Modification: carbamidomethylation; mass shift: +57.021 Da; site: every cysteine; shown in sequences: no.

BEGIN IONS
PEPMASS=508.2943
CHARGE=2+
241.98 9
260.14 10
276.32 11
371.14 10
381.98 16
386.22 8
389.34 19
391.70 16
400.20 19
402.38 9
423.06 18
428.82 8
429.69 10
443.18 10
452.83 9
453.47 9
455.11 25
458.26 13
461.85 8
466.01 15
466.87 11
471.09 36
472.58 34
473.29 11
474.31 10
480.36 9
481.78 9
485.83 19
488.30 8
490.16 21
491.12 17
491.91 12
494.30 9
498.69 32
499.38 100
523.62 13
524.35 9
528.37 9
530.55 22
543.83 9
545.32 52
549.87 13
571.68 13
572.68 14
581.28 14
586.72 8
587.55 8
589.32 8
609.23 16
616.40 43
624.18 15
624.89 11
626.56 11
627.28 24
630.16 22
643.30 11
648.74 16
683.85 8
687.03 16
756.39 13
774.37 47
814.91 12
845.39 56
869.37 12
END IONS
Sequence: GLASAAGVELK (confident, 99%)
Modified residues: none | Chemical formula: C44H78N12O15 | Error: +3.0 ppm | Share of listed intensity explained: 43% | Neutral mass: 1014.574 Da | Residues whose order the peaks leave open: G1-L2, S4-A5
Ions assigned: 260.14 -> y2, 389.34 -> y3, 488.30 -> y4, 545.32 -> y5, 616.40 -> y6, 774.37 -> y8, 845.39 -> y9, 241.98 -> b3, 400.20 -> b5, 471.09 -> b6, 627.28 -> b8, 869.37 -> b10, 371.14 -> y3-18, 609.23 -> b8-18, 756.39 -> b9 or y8-18, 499.38 -> parent-18^2+

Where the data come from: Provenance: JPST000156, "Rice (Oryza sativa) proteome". Organism(s): Oryza sativa. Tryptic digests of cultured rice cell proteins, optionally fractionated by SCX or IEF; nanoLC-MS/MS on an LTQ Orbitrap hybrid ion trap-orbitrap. Conditions of this sample: material: undifferentiated cultured cells; extract: tryptic digest; fraction: IEF fraction 4. The peptides come from proteins digested with trypsin. Instrument of acquisition: LTQ Orbitrap. Fragment m/z values are accurate only to about 0.5.